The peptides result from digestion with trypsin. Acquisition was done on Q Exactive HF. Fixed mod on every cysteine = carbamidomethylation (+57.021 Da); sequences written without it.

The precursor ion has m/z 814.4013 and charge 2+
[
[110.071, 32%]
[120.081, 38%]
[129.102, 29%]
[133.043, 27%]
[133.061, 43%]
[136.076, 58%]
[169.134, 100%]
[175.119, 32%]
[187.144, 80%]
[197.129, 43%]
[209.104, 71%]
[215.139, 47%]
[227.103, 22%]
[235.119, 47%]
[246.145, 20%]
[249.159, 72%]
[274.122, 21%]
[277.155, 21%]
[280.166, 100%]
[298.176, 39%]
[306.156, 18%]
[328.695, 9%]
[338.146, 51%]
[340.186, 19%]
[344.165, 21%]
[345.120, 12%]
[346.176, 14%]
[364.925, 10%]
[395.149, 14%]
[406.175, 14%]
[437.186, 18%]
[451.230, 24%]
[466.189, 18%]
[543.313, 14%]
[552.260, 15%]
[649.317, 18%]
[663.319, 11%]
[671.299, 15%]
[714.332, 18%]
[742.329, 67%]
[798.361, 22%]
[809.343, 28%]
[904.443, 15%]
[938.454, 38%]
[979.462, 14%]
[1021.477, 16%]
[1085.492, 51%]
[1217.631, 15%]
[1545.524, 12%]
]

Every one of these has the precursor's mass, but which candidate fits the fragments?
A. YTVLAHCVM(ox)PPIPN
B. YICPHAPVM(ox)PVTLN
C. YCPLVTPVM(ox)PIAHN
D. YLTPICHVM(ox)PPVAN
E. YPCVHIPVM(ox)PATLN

B fits best.

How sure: secure
Assignments: 280.166 internal PVT-H2O | 249.159 a2 | 742.329 b6 | 136.076 imm Y | 1085.492 b9 | 133.061 y1 | 298.176 internal PVT | 938.454 b8 | 110.071 imm H | 133.043 imm C(cam) | 277.155 b2 | 344.165 internal PVM(ox) | 246.145 y2 | 649.317 internal PHAPVM(ox) | 466.189 internal CPHA | 306.156 internal PHA | 437.186 b3 | 671.299 b5 | 395.149 internal CPH | 543.313 y5